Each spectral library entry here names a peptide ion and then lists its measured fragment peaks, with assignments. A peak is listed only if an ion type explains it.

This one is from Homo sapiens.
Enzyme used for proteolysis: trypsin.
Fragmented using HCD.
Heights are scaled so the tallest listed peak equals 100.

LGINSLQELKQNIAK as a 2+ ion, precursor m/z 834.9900
	129.102 : 100 = y1-H2O
	130.087 : 30 = y1-NH3
	147.113 : 38 = y1
	171.113 : 19 = b2
	200.139 : 22 = y2-H2O
	201.123 : 9 = y2-NH3
	202.082 : 10 = int(NS)
	218.150 : 44 = y2
	228.134 : 25 = int(IN)
	243.109 : 7 = int(QN)
	258.108 : 8 = int(QE)
	284.196 : 9 = b3
	285.156 : 16 = int(GIN)
	297.155 : 8 = int(INS-H2O)
	315.166 : 17 = int(INS)
	331.234 : 7 = y3
	371.192 : 9 = int(LQE)
	372.187 : 18 = int(GINS)
	398.242 : 7 = b4
	445.277 : 22 = y4
	467.261 : 20 = b5-H2O
	468.250 : 7 = b5-NH3
	484.286 : 8 = int(LKQN)
	485.273 : 19 = b5
	556.312 : 18 = y5-NH3
	573.335 : 28 = y5
	693.386 : 24 = y12++
	701.432 : 29 = y6
	814.514 : 27 = y7
	825.983 : 7 = prec-H2O++
	826.475 : 8 = prec-NH3++
	837.448 : 7 = b8-H2O
	838.434 : 10 = b8-NH3
	855.461 : 18 = b8
	943.567 : 33 = y8
	1071.616 : 45 = y9
	1184.711 : 28 = y10
	1271.736 : 28 = y11
	1385.774 : 17 = y12
Estimated confidence: high, 99%

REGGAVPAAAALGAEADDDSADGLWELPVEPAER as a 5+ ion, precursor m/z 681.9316
	129.066 : 3 = int(GA)
	159.092 : 17 = imm W
	169.097 : 3 = int(PA)
	169.134 : 7 = int(VP-CO)
	175.119 : 4 = y1
	197.128 : 4 = int(VP)
	201.087 : 2 = int(AE)
	240.134 : 6 = int(PAA)
	242.150 : 3 = int(ALG)
	285.654 : 1 = b6++
	286.138 : 1 = int(DGL)
	288.134 : 2 = int(WE-CO)
	311.171 : 3 = int(PAAA)
	316.129 : 9 = int(WE)
	326.173 : 5 = int(PVE)
	334.179 : 6 = b7++
	369.698 : 9 = b8++
	382.208 : 3 = int(PAAAA)
	399.211 : 25 = y7++
	405.217 : 25 = b9++
	417.125 : 1 = int(ADDD)
	429.211 : 3 = int(LWE)
	440.735 : 32 = b10++
	443.236 : 1 = a5
	455.752 : 3 = y8++
	471.230 : 13 = b5
	472.252 : 30 = y4
	476.255 : 24 = b11++
	495.291 : 3 = int(PAAAAL)
	532.796 : 4 = b12++
	542.304 : 11 = a6
	561.308 : 10 = b13++
	570.300 : 39 = b6
	596.826 : 3 = b14++
	601.295 : 13 = y5
	700.358 : 10 = y6
	738.387 : 12 = b8
	797.414 : 100 = y7
	809.425 : 14 = b9
	880.462 : 9 = b10
	910.500 : 11 = y8
	923.509 : 3 = a11
	951.501 : 19 = b11
	1021.529 : 1 = y9-H2O
	1039.538 : 9 = y9
	1064.584 : 4 = b12
	1225.631 : 7 = y10
Estimated confidence: high, 99%